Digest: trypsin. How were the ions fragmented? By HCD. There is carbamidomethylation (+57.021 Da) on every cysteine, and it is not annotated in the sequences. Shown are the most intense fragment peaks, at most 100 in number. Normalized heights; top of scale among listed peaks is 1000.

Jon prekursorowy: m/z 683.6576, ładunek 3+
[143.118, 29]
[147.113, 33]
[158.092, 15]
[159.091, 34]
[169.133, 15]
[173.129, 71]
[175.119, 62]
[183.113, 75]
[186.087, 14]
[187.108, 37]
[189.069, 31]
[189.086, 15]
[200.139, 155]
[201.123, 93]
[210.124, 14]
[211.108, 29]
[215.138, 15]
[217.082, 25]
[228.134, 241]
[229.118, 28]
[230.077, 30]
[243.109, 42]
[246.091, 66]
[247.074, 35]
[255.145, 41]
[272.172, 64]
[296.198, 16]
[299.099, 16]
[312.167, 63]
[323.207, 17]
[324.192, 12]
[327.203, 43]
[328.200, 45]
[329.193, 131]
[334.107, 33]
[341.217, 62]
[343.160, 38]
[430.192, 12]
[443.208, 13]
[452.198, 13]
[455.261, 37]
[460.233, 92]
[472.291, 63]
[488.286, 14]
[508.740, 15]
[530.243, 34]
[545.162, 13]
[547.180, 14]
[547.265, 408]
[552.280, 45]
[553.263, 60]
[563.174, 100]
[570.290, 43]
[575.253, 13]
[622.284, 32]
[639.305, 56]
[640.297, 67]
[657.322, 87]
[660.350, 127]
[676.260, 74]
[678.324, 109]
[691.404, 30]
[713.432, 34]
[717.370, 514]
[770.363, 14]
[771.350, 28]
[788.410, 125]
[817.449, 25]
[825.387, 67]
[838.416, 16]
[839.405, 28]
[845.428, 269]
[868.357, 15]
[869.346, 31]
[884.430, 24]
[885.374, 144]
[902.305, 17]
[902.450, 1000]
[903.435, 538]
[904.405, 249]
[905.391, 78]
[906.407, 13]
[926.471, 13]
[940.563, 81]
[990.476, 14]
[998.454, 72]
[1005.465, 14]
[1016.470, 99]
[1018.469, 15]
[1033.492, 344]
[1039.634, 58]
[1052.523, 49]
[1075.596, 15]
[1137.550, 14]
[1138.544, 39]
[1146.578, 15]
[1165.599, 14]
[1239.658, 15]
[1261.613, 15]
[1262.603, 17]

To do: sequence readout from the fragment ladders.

Precursor m/z = 683.6576, charge = 3+, neutral mass = 2047.951 Da.

y series, read from the C-terminus, starting from water plus a proton (19.018):
y1 175.119: +156.101 = R
y2 272.172: +97.053 = P
y3 329.193: +57.021 = G
y4 460.233: +131.040 = M
y5 547.265: +87.032 = S
y6 660.350: +113.085 = L/I
y7 717.370: +57.020 = G
y8 788.410: +71.040 = A
y9 845.428: +57.018 = G
y10 902.450: +57.022 = G
y11 1033.492: +131.042 = M
y12 1146.578: +113.086 = L/I
y13 1261.613: +115.035 = D
The whole peptide (MH+) lies 787.35 above the last y ion, matching a gap, left open

Take a proton (1.007) as the start and read the b series from the N-terminus:
b2 228.134: +227.127 = a mass that would fit A + R, or L/I + N, or Q + V
b3 341.217: +113.083 = L/I
b4 455.261: +114.044 = N
b5 570.290: +115.029 = D
b6 657.322: +87.032 = S
b ion 1016.470: +359.148 = a gap, left open

The complement of y 1261.613 lies 131.03 from b 657.322: M

Reading, N- to C-terminus: <227.127>LNDSMDLMGGAGLSMGPR (unresolved stretches are given as masses). Leu and Ile weigh the same, so both are written L.

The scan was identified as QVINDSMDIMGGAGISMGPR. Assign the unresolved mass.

- QV: calculated 227.127, observed 227.127
Peptide mass: 2047.949 Da (calculated).

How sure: 0.99
Assignments: 158.092 y(1)-17 | 175.119 y(1) | 186.087 int GGA | 189.069 int MG | 200.139 a(2) | 210.124 b(2)-18 | 211.108 b(2)-17 | 228.134 b(2) | 229.118 int DI | 230.077 int ND | 243.109 int GGAG | 246.091 int MGG | 247.074 int MD | 255.145 y(2)-17 | 272.172 y(2) | 312.167 y(3)-17 | 323.207 b(3)-18 | 324.192 b(3)-17 | 327.203 int VIN | 329.193 y(3) | 334.107 int DSM | 341.217 b(3) | 343.160 int IND | 430.192 int INDS | 443.208 y(4)-17 | 455.261 b(4) | 460.233 y(4) | 508.740 y(11)-17^2 | 530.243 y(5)-17 | 547.265 y(5) | 552.280 b(5)-18 | 553.263 b(5)-17 | 570.290 b(5) | 639.305 b(6)-18 | 640.297 b(6)-17 | 657.322 b(6) | 660.350 y(6) | 717.370 y(7) | 788.410 y(8) | 845.428 y(9) | 885.374 b(8)-18 | 902.450 y(10) | 998.454 b(9)-18 | 1016.470 b(9) | 1033.492 y(11) | 1146.578 y(12) | 1261.613 y(13)
Probably mixed in: SIINLFPENYR (2+, m/z 683.36): 201.123 b(2) | 678.324 y(5) | 825.387 y(6) | 1052.523 y(8) | 1165.599 y(9)